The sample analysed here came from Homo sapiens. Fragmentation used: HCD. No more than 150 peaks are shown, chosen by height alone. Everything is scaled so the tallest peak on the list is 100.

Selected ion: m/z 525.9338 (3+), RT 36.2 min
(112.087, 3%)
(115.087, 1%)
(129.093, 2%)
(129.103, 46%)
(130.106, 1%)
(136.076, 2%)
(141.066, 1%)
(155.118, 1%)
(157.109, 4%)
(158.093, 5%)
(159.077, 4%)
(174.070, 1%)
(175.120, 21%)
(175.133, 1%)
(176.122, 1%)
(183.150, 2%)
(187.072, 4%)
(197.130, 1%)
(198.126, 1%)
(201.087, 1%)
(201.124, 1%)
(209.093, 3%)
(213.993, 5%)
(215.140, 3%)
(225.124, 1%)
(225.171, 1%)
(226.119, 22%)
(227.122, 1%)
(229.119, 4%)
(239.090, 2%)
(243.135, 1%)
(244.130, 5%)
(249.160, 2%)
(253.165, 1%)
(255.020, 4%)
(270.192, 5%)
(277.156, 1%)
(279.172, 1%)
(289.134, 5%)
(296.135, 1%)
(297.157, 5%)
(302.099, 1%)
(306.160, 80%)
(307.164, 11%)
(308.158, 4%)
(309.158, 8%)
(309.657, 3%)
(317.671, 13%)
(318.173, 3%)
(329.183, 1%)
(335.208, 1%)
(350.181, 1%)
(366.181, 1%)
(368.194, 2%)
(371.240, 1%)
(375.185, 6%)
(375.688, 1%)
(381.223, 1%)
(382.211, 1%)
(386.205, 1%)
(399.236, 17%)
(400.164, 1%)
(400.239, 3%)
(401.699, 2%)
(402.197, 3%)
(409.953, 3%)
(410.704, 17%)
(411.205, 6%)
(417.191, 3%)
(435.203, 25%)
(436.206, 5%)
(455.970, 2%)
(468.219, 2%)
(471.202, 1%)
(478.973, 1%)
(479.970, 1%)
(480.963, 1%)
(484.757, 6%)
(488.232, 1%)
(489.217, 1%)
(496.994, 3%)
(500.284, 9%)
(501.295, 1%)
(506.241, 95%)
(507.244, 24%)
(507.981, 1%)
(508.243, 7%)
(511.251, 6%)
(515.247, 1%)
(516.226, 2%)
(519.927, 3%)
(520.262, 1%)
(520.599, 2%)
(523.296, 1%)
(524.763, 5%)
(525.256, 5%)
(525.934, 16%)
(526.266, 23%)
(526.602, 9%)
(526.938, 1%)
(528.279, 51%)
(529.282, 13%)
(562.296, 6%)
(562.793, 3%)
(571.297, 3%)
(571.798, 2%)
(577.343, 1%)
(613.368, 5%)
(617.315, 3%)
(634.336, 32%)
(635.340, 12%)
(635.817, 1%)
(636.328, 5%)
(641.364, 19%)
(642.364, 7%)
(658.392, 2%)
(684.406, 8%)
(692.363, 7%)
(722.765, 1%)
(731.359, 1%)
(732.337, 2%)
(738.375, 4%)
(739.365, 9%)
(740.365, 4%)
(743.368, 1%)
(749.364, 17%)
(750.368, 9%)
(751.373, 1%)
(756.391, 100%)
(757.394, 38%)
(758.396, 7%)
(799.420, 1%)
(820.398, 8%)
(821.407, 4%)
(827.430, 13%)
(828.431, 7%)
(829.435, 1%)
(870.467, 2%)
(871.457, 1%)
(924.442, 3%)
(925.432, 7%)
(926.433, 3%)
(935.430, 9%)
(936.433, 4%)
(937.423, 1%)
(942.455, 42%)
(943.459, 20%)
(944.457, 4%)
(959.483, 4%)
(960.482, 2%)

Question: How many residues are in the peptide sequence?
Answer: Peptide length = 13 residues.

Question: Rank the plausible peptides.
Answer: RLEELDADKAEMR (confident, 99%)

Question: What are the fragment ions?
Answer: imm R-NH3 = 112.087, y1-H2O = 157.109, y1-NH3 = 158.093, internal DA-CO = 159.077, y1 = 175.120, y1 M+1 = 176.122, internal DA = 187.072, internal AE = 201.087, internal LD-CO = 201.124, internal LE-CO = 215.140, internal LE-H2O = 225.124, internal LD = 229.119, internal LE = 243.135, internal DK = 244.130, b2-NH3 = 253.165, b2 = 270.192, y2-NH3 = 289.134, internal DAD = 302.099, y2 = 306.160, y2 M+1 = 307.164, y5-NH3^2 = 309.158, y5-NH3^2 M+1 = 309.657, y5^2 = 317.671, y5^2 M+1 = 318.173, internal KAE = 329.183, y6-H2O^2 = 366.181, a3 = 371.240, y6^2 = 375.185, y6^2 M+1 = 375.688, b3-H2O = 381.223, b3-NH3 = 382.211, internal ADKA = 386.205, b3 = 399.236, b3 M+1 = 400.239, y7-H2O^2 = 401.699, y7^2 = 410.704, y7^2 M+1 = 411.205, y3-H2O = 417.191, y3 = 435.203, y11^3 = 436.206, y8^2 = 468.219, y4-H2O = 488.232, y4-NH3 = 489.217, a4 = 500.284, y4 = 506.241, y4 M+1 = 507.244, y4 M+2 = 508.243, b4-NH3 = 511.251, precursor-H2O^3 = 519.927, precursor-H2O^3 M+1 = 520.262, precursor-H2O^3 M+2 = 520.599, precursor^3 = 525.934, precursor^3 M+1 = 526.266, precursor^3 M+2 = 526.602, precursor^3 M+3 = 526.938, b4 = 528.279, b4 M+1 = 529.282, b10-H2O^2 = 562.296, b10-H2O^2 M+1 = 562.793, b10^2 = 571.297, b10^2 M+1 = 571.798, a5 = 613.368, y5-NH3 = 617.315, y5 = 634.336, y5 M+1 = 635.340, b11^2 = 635.817, b5 = 641.364, b5 M+1 = 642.364, y6-H2O = 731.359, y6-NH3 = 732.337, b6-H2O = 738.375, b6-NH3 = 739.365, b6-NH3 M+1 = 740.365, y6 = 749.364, y6 M+1 = 750.368, y6 M+2 = 751.373, b6 = 756.391, b6 M+1 = 757.394, b6 M+2 = 758.396, y7 = 820.398, y7 M+1 = 821.407, b7 = 827.430, b7 M+1 = 828.431, b7 M+2 = 829.435, b8-H2O = 924.442, b8-NH3 = 925.432, b8-NH3 M+1 = 926.433, y8 = 935.430, y8 M+1 = 936.433, b8 = 942.455, b8 M+1 = 943.459, b8 M+2 = 944.457